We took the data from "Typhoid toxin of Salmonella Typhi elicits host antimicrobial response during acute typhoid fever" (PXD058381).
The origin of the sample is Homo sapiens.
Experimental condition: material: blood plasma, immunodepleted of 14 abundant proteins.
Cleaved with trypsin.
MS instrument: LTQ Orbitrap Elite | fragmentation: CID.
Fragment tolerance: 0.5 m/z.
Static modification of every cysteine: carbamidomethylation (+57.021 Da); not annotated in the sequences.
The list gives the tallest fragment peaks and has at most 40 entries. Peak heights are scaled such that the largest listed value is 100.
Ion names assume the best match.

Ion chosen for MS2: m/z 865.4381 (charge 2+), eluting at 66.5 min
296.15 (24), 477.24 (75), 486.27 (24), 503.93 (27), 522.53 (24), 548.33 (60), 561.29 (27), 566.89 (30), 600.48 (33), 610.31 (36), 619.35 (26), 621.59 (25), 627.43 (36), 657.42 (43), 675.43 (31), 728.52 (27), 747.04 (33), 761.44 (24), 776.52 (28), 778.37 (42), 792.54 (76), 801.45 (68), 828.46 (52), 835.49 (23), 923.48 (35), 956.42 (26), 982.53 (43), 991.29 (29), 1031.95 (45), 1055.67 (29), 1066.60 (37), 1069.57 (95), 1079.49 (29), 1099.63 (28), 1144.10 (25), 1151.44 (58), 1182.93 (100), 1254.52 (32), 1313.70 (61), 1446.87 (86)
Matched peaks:
y4	561.29
y5 +N	675.43
y8 +HAV	982.53
y9 +S	1069.57
y11++ +AL	627.43
b4	477.24
b5 +A	548.33
b9	956.42
b10 +V	1055.67
b13 +NNY	1446.87
b14++ +H	792.54
y5-H2O	657.42
b3-H2O	296.15
Sequence: [Formyl]-ATLYALSHAVNNYHK
P(correct): 0.80
Close rivals: AT[Formyl]LYALSHAVNNYHK (0.05)
Same sequence; the site is what is uncertain.
Taxon: Homo sapiens